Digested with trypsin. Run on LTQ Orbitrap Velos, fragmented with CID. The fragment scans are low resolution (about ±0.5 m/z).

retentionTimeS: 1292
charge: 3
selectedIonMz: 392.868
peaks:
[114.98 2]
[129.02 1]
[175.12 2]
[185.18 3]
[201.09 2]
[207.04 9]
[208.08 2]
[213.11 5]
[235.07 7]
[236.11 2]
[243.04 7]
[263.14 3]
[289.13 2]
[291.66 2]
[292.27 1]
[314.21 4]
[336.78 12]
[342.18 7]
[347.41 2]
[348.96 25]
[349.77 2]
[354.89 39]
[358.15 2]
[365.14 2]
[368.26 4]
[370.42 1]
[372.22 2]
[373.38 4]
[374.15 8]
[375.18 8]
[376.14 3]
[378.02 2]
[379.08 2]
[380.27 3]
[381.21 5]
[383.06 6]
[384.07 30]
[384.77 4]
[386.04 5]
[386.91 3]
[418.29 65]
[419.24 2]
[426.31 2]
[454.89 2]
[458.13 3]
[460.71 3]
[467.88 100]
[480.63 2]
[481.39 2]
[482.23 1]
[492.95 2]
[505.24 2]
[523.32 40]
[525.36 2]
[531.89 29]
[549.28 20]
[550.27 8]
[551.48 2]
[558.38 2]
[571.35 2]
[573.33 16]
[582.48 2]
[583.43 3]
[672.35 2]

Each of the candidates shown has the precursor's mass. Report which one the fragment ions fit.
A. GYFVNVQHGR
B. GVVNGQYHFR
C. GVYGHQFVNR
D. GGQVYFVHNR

Choose D, GGQVYFVHNR.

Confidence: 0.99
Fragment matches: 243.04 is b3 | 336.78 is y5++ | 342.18 is b4 | 354.89 is y8+++ | 418.29 is y6++ | 426.31 is y3 | 467.88 is y7++ | 505.24 is b5 | 531.89 is y8++ | 672.35 is y5